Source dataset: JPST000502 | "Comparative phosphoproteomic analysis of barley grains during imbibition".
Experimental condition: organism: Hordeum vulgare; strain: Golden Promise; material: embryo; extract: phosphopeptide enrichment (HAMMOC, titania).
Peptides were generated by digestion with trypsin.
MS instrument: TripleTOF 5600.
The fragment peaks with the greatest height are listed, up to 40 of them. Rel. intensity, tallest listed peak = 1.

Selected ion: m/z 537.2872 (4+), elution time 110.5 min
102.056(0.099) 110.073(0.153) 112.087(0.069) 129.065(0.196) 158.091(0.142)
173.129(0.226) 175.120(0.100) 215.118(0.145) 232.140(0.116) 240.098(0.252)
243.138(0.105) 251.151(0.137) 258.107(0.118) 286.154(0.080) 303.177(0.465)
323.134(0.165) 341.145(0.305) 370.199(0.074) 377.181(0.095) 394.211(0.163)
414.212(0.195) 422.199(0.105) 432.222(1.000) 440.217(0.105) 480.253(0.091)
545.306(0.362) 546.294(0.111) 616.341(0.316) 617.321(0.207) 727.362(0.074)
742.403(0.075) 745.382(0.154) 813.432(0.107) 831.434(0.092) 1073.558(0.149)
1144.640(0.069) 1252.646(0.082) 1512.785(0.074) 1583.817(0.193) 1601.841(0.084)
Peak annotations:
a_1	102.06
Imm-H	110.07
Imm-R-NH3	112.09
int(AG)	129.07
y_1-NH3	158.09
y_1	175.12
y_2	232.14
b_2-H2O	240.10
int(LH)	251.15
b_2	258.11
y_3-NH3	286.15
y_3	303.18
b_3-H2O	341.15
y_4-H2O	414.21
y_4	432.22
b_4-H2O	440.22
y_9++	480.25
y_5	545.31
y_6	616.34
y_7-H2O	727.36
y_7	745.38
b_14-H2O	1512.79
b_15-H2O	1583.82
b_15	1601.84
Proposed sequence: EQTVAGTLHHLTLEALEAGR
Confidence: 90%
Modified residues: none
Molecular formula: C92H152N28O31
Monoisotopic mass: 2145.1178 Da
Precursor mass error: +0.9 ppm
Intensity explained: 71%
Order taken from the database: E1-Q2, T3-L11, T12-L13